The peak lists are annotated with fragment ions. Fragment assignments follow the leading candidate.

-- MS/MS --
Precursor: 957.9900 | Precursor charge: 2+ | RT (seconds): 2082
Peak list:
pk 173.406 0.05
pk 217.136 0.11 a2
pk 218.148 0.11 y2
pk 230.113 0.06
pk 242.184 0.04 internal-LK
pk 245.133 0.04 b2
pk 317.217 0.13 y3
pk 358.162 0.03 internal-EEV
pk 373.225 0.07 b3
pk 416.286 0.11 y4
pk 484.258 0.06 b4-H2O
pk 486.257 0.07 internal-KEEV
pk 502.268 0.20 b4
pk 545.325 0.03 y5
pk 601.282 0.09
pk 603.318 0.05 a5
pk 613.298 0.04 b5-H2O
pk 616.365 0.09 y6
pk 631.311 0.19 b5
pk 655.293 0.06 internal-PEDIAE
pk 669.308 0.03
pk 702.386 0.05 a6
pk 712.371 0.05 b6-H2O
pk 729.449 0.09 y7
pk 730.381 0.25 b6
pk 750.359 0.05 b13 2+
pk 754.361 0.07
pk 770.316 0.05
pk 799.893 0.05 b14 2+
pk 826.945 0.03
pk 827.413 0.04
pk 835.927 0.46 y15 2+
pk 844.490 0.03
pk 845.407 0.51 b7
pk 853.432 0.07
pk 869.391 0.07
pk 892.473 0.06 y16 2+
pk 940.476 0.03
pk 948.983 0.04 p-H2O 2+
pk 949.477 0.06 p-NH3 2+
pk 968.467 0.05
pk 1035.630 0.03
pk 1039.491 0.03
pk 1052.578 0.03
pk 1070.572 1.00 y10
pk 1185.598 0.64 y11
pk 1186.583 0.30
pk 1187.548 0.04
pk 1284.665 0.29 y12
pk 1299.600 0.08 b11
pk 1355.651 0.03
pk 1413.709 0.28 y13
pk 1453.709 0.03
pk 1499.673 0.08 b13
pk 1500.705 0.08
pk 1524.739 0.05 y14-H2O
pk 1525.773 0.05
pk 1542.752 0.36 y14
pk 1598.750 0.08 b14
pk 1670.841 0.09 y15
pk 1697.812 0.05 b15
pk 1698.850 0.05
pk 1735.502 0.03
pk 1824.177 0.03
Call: MLKEEVDPEDIAEVVAK
Match probability: 99%
Elemental formula: C83H139N19O30S
Theoretical neutral mass: 1913.9656 Da
Precursor mass error: -0.1 ppm
Intensity explained: 81%
Bonds covered: 13 of 16
Source protein: Chaperone protein ClpB (clpB, A0A0D8FVV8)
Location: 517-533
Species: Ferrimicrobium acidiphilum

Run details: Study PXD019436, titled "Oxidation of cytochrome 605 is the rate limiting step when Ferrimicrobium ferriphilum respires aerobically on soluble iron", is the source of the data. The sample analysed here came from Ferrimicrobium acidiphilum DSM 19497. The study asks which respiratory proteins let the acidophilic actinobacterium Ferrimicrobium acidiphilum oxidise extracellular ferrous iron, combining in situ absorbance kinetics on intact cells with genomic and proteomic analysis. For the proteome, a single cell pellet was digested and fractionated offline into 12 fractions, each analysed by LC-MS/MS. Cleavage enzyme: trypsin. Instrument: Orbitrap Fusion, HCD.